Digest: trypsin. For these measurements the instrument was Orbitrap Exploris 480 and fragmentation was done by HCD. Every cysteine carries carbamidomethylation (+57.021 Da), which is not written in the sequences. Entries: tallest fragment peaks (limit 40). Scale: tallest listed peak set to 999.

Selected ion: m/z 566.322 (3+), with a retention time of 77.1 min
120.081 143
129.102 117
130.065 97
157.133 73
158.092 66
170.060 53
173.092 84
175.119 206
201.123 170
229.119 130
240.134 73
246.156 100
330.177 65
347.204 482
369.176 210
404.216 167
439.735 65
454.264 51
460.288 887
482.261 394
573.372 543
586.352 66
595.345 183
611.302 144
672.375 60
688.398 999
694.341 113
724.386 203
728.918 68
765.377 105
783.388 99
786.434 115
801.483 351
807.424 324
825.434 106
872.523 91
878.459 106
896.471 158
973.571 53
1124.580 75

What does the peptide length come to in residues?
A total of 16 residues.

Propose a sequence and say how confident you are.
IPAAEIETALDILTAR [very high, 99%]

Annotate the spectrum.
m/z 175.119: y1
m/z 246.156: y2
m/z 347.204: y3
m/z 460.288: y4
m/z 573.372: y5
m/z 688.398: y6
m/z 801.483: y7
m/z 872.523: y8
m/z 973.571: y9
m/z 482.261: b5
m/z 595.345: b6
m/z 724.386: b7
m/z 825.434: b8
m/z 896.471: b9
m/z 1124.580: b11
m/z 158.092: y1-NH3
m/z 330.177: y3-NH3
m/z 807.424: b8-H2O
m/z 878.459: b9-H2O
m/z 454.264: a5
m/z 173.092: internal TA
m/z 201.123: internal LD-CO
m/z 229.119: internal LD
m/z 240.134: internal PAA
m/z 369.176: internal PAAE
m/z 611.302: internal PAAEIE